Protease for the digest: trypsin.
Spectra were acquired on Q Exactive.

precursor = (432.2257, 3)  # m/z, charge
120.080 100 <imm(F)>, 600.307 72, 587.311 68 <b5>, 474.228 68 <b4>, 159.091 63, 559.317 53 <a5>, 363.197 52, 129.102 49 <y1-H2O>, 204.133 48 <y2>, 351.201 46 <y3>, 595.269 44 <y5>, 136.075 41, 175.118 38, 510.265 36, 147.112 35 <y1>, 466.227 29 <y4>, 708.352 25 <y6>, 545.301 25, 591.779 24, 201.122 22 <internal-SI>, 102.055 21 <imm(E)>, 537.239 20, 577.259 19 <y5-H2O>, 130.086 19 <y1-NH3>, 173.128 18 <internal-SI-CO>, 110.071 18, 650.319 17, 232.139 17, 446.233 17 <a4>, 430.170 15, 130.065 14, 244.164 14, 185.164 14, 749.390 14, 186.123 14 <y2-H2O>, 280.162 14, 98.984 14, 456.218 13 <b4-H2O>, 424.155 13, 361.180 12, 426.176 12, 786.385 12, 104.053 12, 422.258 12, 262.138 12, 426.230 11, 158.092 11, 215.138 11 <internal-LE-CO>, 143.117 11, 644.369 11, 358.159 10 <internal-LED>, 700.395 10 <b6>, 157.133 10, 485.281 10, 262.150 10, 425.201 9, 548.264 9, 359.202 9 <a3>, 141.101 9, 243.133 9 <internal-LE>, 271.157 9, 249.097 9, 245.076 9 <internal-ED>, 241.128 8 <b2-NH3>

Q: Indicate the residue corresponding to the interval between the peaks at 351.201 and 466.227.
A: The spacing comes out at 115.026. That corresponds to aspartate (D), residue mass 115.027.

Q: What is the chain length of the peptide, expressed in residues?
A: 11 residues long.

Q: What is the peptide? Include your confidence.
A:
1) TRESILEDFGK | confident

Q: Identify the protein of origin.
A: Heterogeneous nuclear ribonucleoprotein R (HNRNPR, A0A671XCU2), residues 266 to 276.

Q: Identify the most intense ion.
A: mz=120.080; ion=imm(F); description=the immonium ion of phenylalanine

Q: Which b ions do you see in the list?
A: b4, b5 and b6.